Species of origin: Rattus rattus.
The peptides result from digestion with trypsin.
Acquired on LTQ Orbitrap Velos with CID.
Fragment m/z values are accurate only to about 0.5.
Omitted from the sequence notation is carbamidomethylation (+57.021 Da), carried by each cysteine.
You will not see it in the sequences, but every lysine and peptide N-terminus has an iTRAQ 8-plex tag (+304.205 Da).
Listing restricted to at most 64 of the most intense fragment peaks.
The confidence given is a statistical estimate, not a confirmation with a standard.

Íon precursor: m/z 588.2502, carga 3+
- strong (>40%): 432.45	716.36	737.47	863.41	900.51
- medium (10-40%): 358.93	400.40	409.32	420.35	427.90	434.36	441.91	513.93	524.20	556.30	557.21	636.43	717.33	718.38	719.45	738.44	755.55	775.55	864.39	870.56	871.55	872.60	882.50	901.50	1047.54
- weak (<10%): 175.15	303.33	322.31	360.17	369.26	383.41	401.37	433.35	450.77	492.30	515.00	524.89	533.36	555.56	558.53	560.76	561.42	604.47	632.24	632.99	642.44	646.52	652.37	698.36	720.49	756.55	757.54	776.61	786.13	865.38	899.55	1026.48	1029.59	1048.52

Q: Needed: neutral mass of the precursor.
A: 1761.729 Da, from (m/z − 1.00728) × 3.

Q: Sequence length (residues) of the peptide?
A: It has 11 residues.

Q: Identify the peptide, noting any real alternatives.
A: ESDTYFCM(+15.99)SM(+15.99)R
Posterior probability: 99%

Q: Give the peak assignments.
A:
175.15 → y1
322.31 → y2
358.93 → y5²⁺
369.26 → b4²⁺
409.32 → y3
432.45 → y6²⁺
434.36 → b1
441.91 → b5-H2O²⁺
450.77 → b5²⁺
513.93 → y7²⁺
524.20 → b6²⁺
556.30 → y4
557.21 → y4 M+1
604.47 → b7²⁺
636.43 → b3
698.36 → y5-H2O
716.36 → y5
717.33 → y5 M+1
719.45 → b4-H2O
720.49 → b4-H2O M+1
737.47 → b4
738.44 → b4 M+1
786.13 → b10-H2O²⁺
863.41 → y6
864.39 → y6 M+1
882.50 → b5-H2O
900.51 → b5
901.50 → b5 M+1
1026.48 → y7
1029.59 → b6-H2O
1047.54 → b6
1048.52 → b6 M+1

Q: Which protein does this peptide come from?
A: Peptidylglycine alpha-amidating monooxygenase (Pam, P14925, Rattus norvegicus), residues 75 to 85.

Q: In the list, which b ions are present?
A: b1, b3, b4, b5, b6 and b7.

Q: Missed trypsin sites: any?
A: There are none.

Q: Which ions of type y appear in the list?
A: y1, y2, y3, y4, y5, y6 and y7.